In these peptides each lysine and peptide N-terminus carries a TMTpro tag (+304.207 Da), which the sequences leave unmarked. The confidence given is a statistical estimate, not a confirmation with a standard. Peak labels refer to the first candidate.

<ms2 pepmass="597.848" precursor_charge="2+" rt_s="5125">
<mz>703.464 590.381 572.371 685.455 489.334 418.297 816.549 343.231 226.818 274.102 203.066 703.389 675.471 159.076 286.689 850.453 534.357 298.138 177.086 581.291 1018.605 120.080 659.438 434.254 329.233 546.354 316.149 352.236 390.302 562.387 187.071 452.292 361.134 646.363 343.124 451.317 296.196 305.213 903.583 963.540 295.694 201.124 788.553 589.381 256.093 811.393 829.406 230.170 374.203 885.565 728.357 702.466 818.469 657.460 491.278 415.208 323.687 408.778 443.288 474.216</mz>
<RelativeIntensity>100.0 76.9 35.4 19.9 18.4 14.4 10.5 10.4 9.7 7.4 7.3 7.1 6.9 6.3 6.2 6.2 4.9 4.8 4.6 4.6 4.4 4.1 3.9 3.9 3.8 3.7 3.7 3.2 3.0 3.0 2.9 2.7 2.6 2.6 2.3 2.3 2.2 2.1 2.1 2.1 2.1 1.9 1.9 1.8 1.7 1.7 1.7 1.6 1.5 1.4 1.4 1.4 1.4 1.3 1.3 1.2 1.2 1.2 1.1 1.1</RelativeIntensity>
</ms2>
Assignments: y2 +AS at 177.09 | b1 +L at 418.30 | b2 +A at 489.33 | b3 +T at 590.38 | b4 +L at 703.46 | b5 +L at 816.55 | b6 +S at 903.58 | b7 +D at 1018.61 | y2-H2O at 159.08 | y3-H2O at 274.10 | y4-H2O at 361.13 | y5-H2O at 474.22 | b3-H2O at 572.37 | b4-H2O at 685.46 | b6-H2O at 885.57 | a1 at 390.30 | a3 at 562.39 | a4 at 675.47 | a5 at 788.55 | internal DA at 187.07 | internal LS at 201.12 | internal SD at 203.07 | internal LSD-H2O at 298.14 | internal LSD at 316.15 | tag ion at 305.21
Match: LATLLSDAS
Confidence in the match: confident, 99%
Intensity explained: 76% | Bonds covered: 7 of 8 | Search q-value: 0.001 | Observed mass: 1193.681 Da | Termini: one end was not made by the enzyme

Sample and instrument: Digested with trypsin. The instrument used was Orbitrap Fusion Lumos.